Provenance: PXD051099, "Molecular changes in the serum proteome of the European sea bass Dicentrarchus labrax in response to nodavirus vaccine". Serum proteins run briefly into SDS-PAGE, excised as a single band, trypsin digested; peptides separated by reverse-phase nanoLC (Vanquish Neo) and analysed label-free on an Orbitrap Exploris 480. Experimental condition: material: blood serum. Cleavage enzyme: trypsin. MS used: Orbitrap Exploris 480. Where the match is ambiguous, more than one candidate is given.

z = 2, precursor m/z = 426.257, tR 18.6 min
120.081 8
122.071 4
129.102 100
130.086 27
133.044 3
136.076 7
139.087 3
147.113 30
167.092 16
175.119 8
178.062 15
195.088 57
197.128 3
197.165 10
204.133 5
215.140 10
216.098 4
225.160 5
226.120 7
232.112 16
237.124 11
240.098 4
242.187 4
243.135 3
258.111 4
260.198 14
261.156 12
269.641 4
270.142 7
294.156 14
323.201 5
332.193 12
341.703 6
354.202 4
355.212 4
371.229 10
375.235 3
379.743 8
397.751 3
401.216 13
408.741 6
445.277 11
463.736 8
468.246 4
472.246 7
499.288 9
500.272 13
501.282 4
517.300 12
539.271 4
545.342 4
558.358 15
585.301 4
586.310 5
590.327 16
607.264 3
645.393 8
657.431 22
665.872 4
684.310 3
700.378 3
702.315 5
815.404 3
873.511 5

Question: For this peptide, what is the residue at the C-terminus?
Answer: Lysine, i.e. K.

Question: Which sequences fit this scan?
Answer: GHVILAGGK (confident, 99%)

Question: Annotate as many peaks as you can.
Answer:
129.102: y1-H2O
130.086: y1-NH3
147.113: y1
167.092: a2
195.088: b2
204.133: y2
261.156: y3
294.156: b3
332.193: y4
397.751: y8^2
445.277: y5
558.358: y6
657.431: y7

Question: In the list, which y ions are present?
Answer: y1, y2, y3, y4, y5, y6, y7 and y8.

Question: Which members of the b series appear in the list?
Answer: b2 and b3.

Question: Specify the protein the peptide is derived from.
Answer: Pentraxin family member (LOC127356677, A0A8P4GGZ5), residues 152 to 160.

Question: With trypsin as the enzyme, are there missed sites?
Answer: Count: 0.